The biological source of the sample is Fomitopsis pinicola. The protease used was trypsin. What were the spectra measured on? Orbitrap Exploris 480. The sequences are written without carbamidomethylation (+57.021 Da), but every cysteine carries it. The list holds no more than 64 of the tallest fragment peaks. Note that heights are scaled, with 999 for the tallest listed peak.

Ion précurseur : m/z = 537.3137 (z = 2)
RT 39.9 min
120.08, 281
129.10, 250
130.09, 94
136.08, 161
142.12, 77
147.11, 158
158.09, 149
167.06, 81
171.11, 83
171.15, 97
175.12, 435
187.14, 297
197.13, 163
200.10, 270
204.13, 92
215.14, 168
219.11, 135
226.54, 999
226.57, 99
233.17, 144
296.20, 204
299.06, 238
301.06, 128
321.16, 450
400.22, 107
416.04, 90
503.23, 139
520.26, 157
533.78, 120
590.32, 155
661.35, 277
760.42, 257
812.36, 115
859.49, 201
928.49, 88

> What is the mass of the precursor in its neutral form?
It comes to 1072.613 Da, via (m/z − 1.00728) × 2.

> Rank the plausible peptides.
ITVVAADGLSK (confident)

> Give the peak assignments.
187.14 is a(2), 661.35 is y(7), 760.42 is y(8), 129.10 is y(1)-H2O, 296.20 is b(3)-H2O, 859.49 is y(9), 215.14 is b(2), 197.13 is b(2)-H2O, 147.11 is y(1), 590.32 is y(6), 130.09 is y(1)-NH3

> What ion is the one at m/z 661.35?
The ion y(7) accounts for m/z 661.35: the last 7 residues (AADGLSK), charge 1+.

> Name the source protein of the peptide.
E3 ubiquitin-protein ligase (DAEQUDRAFT_807816, A0A165TY60, Daedalea quercina), residues 16 to 26; it is shared, with other genes numbering 1.